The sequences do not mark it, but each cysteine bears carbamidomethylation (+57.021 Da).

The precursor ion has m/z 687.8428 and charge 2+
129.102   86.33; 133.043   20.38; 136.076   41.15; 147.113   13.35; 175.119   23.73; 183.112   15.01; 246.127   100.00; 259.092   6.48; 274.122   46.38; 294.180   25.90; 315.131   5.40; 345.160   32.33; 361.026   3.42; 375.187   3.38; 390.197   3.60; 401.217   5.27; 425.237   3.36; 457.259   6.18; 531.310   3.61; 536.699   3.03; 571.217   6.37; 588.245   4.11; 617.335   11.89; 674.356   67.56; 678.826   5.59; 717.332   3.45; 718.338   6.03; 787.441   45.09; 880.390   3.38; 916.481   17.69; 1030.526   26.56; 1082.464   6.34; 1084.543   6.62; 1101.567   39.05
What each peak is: 175.119: y1 | 617.335: y5 | 674.356: y6 | 787.441: y7 | 916.481: y8 | 1030.526: y9 | 1101.567: y10 | 274.122: b2 | 345.160: b3 | 588.245: b5 | 1084.543: y10-17 | 571.217: b5-17 | 133.043: a1 | 246.127: a2 | 315.131: int. ANE
Best hit: CLANELGSQNIR
Certainty: 99%
PTMs: only the fixed ones
Calculated monoisotopic mass: 1373.6721 Da
Intensity explained: 65%
Bonds covered: 7 of 11
Source protein: L-xylulose reductase (dhs-21, Q21929)
Precursor neutral mass: 1373.671 Da
Residues the ladder does not order: C1-L2, S8-I11

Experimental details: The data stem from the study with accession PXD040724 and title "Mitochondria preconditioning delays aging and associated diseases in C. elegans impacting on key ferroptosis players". Sample organism: Caenorhabditis elegans. The study asks whether mild iron depletion, through frataxin silencing or the iron chelator bipyridine, protects C. elegans against hypoxia-, age- and proteotoxicity-induced neuromuscular decline, possibly by counteracting ferroptosis. Proteomics of worm lysates was used to examine the mechanism. About 4000 worms per sample lysed with a TissueLyser II, in-solution tryptic digestion, micro-SPE clean-up, LC-MS/MS on a Q Exactive. The sample: material: whole worms; extract: tryptic digest of worm lysate. The digestion used trypsin. Instrument = Q Exactive.